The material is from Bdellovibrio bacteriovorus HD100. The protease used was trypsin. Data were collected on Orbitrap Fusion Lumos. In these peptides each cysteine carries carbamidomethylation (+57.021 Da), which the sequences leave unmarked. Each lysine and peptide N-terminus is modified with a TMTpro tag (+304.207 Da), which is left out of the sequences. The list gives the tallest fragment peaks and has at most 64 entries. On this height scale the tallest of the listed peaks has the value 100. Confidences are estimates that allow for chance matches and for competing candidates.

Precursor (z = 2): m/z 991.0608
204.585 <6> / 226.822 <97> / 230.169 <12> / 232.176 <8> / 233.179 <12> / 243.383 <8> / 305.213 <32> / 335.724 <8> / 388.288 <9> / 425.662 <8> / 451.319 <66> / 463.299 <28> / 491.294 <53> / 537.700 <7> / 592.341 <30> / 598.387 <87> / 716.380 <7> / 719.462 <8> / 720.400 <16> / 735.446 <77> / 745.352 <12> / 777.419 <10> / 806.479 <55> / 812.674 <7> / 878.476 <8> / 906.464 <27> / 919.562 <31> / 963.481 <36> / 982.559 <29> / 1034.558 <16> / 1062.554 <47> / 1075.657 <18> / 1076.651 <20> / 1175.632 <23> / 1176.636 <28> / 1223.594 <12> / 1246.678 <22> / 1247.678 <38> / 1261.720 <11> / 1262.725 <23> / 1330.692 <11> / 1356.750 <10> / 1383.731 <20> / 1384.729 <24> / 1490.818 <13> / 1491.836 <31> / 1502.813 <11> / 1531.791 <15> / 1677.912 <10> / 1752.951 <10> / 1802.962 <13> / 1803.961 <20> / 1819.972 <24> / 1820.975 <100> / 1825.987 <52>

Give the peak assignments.
y(1) +K at 451.32; y(2) +F at 598.39; y(3) +H at 735.45; y(4) +A at 806.48; y(5) +I at 919.56; y(7) +GV at 1075.66; y(9) +GE at 1261.72; y(11) +TQ at 1490.82; b(1) +W at 491.29; b(2) +T at 592.34; b(3) +Q at 720.40; b(4) +G at 777.42; b(5) +E at 906.46; b(6) +G at 963.48; b(7) +V at 1062.55; b(8) +I at 1175.63; b(9) +A at 1246.68; b(10) +H at 1383.73; a(1) at 463.30; a(7) at 1034.56; whole tag at 305.21; y(7) isotope at 1076.65; b(8) isotope at 1176.64; b(10) isotope at 1384.73

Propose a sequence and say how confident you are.
WTQGEGVIAHFK
ID confidence: almost certain

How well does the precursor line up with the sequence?
The theoretical m/z is 991.0612, which gives an error of -0.4 ppm.

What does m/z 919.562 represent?
You are looking at y(5) at m/z 919.562, which corresponds to the last 5 residues (IAHFK), charge 1+.

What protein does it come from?
Cytochrome c domain-containing protein (Bd0284, Q6MR17), residues 115 to 126.